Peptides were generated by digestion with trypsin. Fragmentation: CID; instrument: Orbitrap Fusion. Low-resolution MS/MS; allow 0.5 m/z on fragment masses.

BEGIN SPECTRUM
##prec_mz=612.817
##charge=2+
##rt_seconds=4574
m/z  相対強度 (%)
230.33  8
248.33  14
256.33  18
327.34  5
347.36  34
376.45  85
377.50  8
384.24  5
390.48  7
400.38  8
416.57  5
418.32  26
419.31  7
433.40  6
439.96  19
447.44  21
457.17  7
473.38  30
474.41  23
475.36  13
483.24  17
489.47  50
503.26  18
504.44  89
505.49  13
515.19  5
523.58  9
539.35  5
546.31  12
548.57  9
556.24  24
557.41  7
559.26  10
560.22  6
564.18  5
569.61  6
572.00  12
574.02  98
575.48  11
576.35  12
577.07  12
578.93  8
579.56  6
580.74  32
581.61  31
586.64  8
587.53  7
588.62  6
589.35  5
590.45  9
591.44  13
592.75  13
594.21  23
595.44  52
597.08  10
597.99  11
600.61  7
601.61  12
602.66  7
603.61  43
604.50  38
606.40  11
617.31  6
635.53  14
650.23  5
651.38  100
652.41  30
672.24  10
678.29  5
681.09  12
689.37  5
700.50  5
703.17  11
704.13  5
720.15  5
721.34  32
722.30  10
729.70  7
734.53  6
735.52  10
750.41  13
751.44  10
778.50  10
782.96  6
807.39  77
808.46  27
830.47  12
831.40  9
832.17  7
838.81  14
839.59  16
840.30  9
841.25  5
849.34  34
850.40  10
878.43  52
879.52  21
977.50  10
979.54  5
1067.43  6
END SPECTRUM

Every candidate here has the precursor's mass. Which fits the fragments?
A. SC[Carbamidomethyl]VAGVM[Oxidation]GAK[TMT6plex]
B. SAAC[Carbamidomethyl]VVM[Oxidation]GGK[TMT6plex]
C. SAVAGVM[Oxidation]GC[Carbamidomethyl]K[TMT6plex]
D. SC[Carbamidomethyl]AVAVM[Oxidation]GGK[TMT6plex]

A. Compare the matched b and y ions: 19 for A, 10 for B, 5 for C and 11 for D.

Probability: 99%
Fragment ions: 376.45 -> y1; 447.44 -> y2; 504.44 -> y3; 651.38 -> y4; 750.41 -> y5; 807.39 -> y6; 878.43 -> y7; 439.96 -> y7²⁺; 977.50 -> y8; 489.47 -> y8²⁺; 347.36 -> b3; 418.32 -> b4; 721.34 -> b7; 778.50 -> b8; 849.34 -> b9; 457.17 -> b5-H2O; 556.24 -> b6-H2O; 603.61 -> prec-H2O²⁺; 377.50 -> y1 iso1; 419.31 -> b4 iso1; 505.49 -> y3 iso1; 557.41 -> b6-H2O iso1; 652.41 -> y4 iso1; 722.30 -> b7 iso1; 808.46 -> y6 iso1; 850.40 -> b9 iso1; 879.52 -> y7 iso1